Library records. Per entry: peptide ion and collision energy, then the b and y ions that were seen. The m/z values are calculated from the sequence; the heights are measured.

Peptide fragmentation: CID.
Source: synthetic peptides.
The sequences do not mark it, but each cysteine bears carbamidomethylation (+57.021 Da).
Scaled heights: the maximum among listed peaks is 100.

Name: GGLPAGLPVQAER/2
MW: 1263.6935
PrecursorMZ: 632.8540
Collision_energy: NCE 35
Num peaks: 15
375.199 1 y3
396.224 4 b5
453.246 3 b6
503.257 1 y4
519.291 100 y10++
566.330 20 b7
575.833 4 y11++
604.343 2 y12++
699.378 37 y6
762.451 1 b9
812.462 4 y7
869.484 10 y8
890.509 1 b10
940.521 2 y9
1037.574 4 y10

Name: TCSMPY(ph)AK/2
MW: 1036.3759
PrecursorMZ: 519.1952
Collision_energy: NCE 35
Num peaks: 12
218.150 2 y2
262.086 27 b2
279.620 1 y4++
345.140 3 y5++
349.118 11 b3
461.180 2 y3
468.671 9 y7++
480.158 10 b4
558.232 52 y4
689.273 18 y5
776.305 100 y6
891.278 8 b7

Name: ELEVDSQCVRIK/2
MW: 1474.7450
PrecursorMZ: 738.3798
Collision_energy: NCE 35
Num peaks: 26
243.134 6 b2
260.197 5 y2
372.177 14 b3
416.298 32 y3
445.747 32 y7++
471.245 3 b4
503.261 11 y8++
515.366 12 y4
552.795 41 y9++
586.272 9 b5
608.785 22 b10++
617.316 45 y10++
665.327 3 b11++
673.304 2 b6
673.858 39 y11++
675.397 38 y5
801.362 2 b7
803.456 18 y6
890.488 100 y7
961.393 3 b8
1005.515 86 y8
1060.462 3 b9
1104.583 31 y9
1216.563 13 b10
1233.626 15 y10
1329.647 13 b11

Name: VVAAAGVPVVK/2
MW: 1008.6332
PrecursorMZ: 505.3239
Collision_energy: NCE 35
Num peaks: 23
147.113 1 y1
199.144 24 b2
246.181 2 y2
270.181 17 b3
271.189 3 y5++
341.218 25 b4
345.250 1 y3
370.737 2 y8++
406.255 17 y9++
412.255 61 b5
442.302 54 y4
455.790 11 y10++
469.277 20 b6
541.371 14 y5
568.345 38 b7
598.392 100 y6
665.398 8 b8
669.429 53 y7
740.466 24 y8
764.466 4 b9
811.504 99 y9
863.535 10 b10
910.572 1 y10

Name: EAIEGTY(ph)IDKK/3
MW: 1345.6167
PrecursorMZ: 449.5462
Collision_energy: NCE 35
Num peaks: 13
147.113 2 y1
275.208 6 y2
373.678 4 y5++
390.235 1 y3
424.202 5 y6++
443.214 13 b4
452.712 36 y7++
503.319 1 y4
517.234 100 y8++
573.776 14 y9++
600.763 2 b10++
609.294 1 y10++
746.348 1 y5

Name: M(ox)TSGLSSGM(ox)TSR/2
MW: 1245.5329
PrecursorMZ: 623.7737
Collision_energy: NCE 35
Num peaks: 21
249.090 22 b2
262.151 4 y2
336.122 4 b3
363.199 7 y3
393.144 4 b4
456.216 1 y9++
499.732 6 y10++
506.228 19 b5
510.234 4 y4
550.256 3 y11++
567.255 35 y5
593.260 16 b6
654.288 49 y6
680.292 3 b7
741.320 100 y7
854.404 13 y8
884.349 3 b9
911.425 37 y9
998.457 32 y10
1072.429 3 b11
1099.505 3 y11

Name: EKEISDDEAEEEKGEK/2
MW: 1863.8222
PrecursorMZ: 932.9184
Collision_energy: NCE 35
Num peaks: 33
333.177 19 y3
387.187 14 b3
461.272 20 y4
500.271 11 b4
524.743 1 y9++
587.304 3 b5
590.314 21 y5
683.286 7 y12++
702.330 20 b6
719.357 26 y6
739.828 13 y13++
766.834 4 b13++
795.344 32 b14++
804.350 64 y14++
817.357 23 b7
848.400 20 y7
859.866 43 b15++
868.397 59 y15++
919.437 14 y8
946.400 3 b8
1017.437 10 b9
1048.479 51 y9
1146.480 16 b10
1163.506 55 y10
1275.522 9 b11
1278.533 25 y11
1365.565 100 y12
1404.565 8 b12
1478.649 23 y13
1532.660 9 b13
1589.681 5 b14
1607.692 12 y14
1718.724 2 b15

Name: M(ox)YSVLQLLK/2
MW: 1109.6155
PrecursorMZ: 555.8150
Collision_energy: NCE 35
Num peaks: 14
260.197 8 y2
311.106 34 b2
373.281 12 y3
398.138 10 b3
497.206 3 b4
501.340 21 y4
610.291 4 b5
614.424 37 y5
713.492 30 y6
738.349 3 b6
800.524 100 y7
851.433 7 b7
963.587 7 y8
964.517 12 b8

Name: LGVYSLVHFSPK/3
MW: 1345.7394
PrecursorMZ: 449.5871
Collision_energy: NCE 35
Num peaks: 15
171.113 6 b2
239.637 1 y4++
270.181 4 b3
308.166 2 y5++
331.198 2 y3
357.700 1 y6++
414.242 2 y7++
457.758 7 y8++
478.266 2 y4
539.290 45 y9++
588.824 64 y10++
615.325 4 y5
617.335 100 y11++
714.393 2 y6
914.509 1 y8

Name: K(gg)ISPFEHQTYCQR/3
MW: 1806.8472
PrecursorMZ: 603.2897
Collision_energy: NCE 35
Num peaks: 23
356.229 13 b2
428.193 1 y6++
443.261 9 b3
463.208 5 y3
477.246 9 b7++
496.722 7 y7++
541.275 9 b8++
561.243 2 y8++
591.799 8 b9++
626.271 9 y4
634.777 5 y9++
673.330 1 b10++
683.304 25 y10++
687.382 1 b5
726.820 89 y11++
727.319 100 y5
783.362 9 y12++
816.425 5 b6
817.375 3 b12++
855.378 11 y6
953.484 3 b7
992.437 3 y7
1121.479 1 y8

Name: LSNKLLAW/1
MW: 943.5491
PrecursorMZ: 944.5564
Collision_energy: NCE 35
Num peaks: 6
443.261 10 b4
556.345 21 b5
630.397 3 y5
669.429 45 b6
740.466 100 b7
744.440 3 y6

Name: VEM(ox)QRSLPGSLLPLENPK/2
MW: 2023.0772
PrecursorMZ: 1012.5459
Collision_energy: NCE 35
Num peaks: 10
358.208 14 y3
697.388 93 y6
810.472 21 y7
860.429 43 b7
898.490 36 y16++
1164.662 50 y11
1214.620 21 b11
1327.704 100 b12
1666.883 21 b15
1780.926 29 b16